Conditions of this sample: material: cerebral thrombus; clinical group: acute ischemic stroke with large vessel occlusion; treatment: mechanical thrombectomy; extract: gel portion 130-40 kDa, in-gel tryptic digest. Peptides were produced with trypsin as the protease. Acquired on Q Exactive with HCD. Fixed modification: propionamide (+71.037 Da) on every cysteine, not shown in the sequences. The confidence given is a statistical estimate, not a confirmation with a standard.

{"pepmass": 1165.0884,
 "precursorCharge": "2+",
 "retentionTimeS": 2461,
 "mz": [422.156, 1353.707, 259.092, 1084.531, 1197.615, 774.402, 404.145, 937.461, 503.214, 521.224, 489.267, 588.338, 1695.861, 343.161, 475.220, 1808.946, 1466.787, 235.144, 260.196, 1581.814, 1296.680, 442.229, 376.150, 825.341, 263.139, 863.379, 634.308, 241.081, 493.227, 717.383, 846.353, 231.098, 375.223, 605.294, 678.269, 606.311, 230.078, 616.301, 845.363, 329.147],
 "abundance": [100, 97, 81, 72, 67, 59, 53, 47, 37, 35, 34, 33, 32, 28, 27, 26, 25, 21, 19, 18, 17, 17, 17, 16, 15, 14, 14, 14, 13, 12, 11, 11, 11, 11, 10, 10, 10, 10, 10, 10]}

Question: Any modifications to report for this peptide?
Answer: Negative.

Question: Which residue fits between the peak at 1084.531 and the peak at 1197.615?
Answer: It works out to 113.084, which fits leucine or isoleucine (L/I) (residue mass 113.084).

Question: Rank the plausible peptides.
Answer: EEYVLNDIGVIFYGEVNDIK
Est. probability: 0.99

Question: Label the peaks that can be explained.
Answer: 422.156 = b3, 1353.707 = y12, 259.092 = b2, 1084.531 = y9, 1197.615 = y10, 774.402 = y7, 404.145 = b3-18, 937.461 = y8, 503.214 = b4-18, 521.224 = b4, 489.267 = y4, 588.338 = y5, 1695.861 = y15, 343.161 = int LND, 1808.946 = y16, 1466.787 = y13, 235.144 = int YV-28, 260.196 = y2, 1581.814 = y14, 1296.680 = y11, 442.229 = int VLND, 263.139 = int YV, 863.379 = b7, 634.308 = b5, 241.081 = b2-18, 493.227 = a4, 717.383 = y6, 846.353 = b7-17, 231.098 = a2, 375.223 = y3, 606.311 = a5, 230.078 = int ND, 616.301 = b5-18, 845.363 = b7-18, 329.147 = int VND